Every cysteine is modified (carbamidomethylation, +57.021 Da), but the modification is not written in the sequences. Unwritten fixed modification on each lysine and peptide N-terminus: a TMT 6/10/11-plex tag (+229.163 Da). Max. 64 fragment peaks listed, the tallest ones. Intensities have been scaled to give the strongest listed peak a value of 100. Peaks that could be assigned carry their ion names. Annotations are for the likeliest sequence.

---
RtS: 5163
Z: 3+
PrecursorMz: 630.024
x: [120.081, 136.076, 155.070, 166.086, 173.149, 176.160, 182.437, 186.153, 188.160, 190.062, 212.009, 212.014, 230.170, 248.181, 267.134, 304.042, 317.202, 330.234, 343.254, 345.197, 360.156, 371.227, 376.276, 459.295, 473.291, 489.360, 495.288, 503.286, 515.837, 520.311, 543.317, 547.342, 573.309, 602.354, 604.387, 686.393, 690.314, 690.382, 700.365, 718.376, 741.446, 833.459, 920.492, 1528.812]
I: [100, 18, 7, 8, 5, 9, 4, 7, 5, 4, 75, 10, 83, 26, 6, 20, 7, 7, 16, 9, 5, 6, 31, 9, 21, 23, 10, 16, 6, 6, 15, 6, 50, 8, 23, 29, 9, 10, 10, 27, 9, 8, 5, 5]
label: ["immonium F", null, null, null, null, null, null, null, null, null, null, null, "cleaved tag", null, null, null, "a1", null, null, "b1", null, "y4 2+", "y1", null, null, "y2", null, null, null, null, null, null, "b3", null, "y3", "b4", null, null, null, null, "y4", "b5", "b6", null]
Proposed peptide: DLDLFSQVHDLK
Conf.: almost certain
Elemental formula: C80[13C]8H140N18[15N]2O25
Matched intensity: 49%
Protein: Thyroid hormone receptor interactor 11 (Trip11, B2RY51)
Location: 462-473
Protein's organism: Mus musculus

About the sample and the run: The sample analysed here came from Mus musculus. Conditions of this sample: material: liver. Digestion of the proteins employed trypsin. The instrument in this experiment was Q Exactive HF.